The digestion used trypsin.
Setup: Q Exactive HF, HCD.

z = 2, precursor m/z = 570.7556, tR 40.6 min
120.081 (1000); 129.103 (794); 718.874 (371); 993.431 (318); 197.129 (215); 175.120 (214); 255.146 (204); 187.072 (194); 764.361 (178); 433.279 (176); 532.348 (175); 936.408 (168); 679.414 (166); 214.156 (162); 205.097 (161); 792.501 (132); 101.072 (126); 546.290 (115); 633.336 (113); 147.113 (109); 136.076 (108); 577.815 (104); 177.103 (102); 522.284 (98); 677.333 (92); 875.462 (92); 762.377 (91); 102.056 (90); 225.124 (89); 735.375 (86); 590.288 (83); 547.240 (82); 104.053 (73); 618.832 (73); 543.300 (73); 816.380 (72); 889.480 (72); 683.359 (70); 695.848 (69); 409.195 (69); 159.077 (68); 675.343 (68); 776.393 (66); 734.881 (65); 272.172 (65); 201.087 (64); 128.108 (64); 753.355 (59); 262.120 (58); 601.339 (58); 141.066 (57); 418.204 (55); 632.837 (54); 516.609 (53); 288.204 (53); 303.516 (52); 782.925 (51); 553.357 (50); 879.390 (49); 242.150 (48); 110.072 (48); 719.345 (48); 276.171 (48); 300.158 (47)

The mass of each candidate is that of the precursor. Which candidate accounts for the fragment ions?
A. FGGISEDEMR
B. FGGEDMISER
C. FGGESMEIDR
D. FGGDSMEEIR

Answer D: FGGDSMEEIR.

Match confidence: almost certain
Annotated peaks:
mz,ion
102.06,imm E
104.05,imm M
120.08,imm F
175.12,y1
177.10,a2
205.10,b2
262.12,b3
288.20,y2
546.29,y4
677.33,y5
764.36,y6
879.39,y7
936.41,y8
993.43,y9